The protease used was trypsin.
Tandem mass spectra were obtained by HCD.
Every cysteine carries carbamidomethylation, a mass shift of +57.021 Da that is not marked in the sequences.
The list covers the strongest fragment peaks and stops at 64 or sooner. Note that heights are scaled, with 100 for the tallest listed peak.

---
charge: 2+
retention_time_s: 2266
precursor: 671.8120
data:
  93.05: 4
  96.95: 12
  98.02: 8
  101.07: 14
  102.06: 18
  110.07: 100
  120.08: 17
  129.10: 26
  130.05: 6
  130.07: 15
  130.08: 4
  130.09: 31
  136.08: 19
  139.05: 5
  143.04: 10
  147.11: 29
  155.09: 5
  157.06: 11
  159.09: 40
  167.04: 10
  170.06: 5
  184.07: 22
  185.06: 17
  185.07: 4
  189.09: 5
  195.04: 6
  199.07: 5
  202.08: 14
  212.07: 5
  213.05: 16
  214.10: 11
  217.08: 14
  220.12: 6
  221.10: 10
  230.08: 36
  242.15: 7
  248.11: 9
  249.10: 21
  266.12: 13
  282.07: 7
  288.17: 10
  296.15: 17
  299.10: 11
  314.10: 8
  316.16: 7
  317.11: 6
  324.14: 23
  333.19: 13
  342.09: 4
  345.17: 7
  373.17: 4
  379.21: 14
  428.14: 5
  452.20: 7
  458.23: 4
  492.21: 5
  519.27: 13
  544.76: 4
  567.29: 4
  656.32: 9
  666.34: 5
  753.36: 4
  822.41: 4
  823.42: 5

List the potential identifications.
NDSELQHWWK (0.99)

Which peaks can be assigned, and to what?
110.07 [imm(H)], 159.09 [imm(W)], 230.08 [b2], 130.09 [y1-NH3], 147.11 [y1], 129.10 [y1-H2O], 324.14 [internal HW], 102.06 [imm(E)], 296.15 [internal HW-CO], 213.05 [b2-NH3], 202.08 [a2], 379.21 [internal LQH], 101.07 [imm(Q)], 217.08 [internal SE], 519.27 [y3], 266.12 [internal QH], 333.19 [y2], 299.10 [b3-H2O], 656.32 [y4], 345.17 [internal WW-CO], 316.16 [y2-NH3], 242.15 [internal LQ], 452.20 [internal QHW], 317.11 [b3], 428.14 [b4-H2O], 199.07 [internal SE-H2O], 212.07 [b2-H2O], 189.09 [internal SE-CO], 373.17 [internal WW]

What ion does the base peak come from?
The signal at m/z 110.07 corresponds to imm(H), namely the immonium ion of histidine.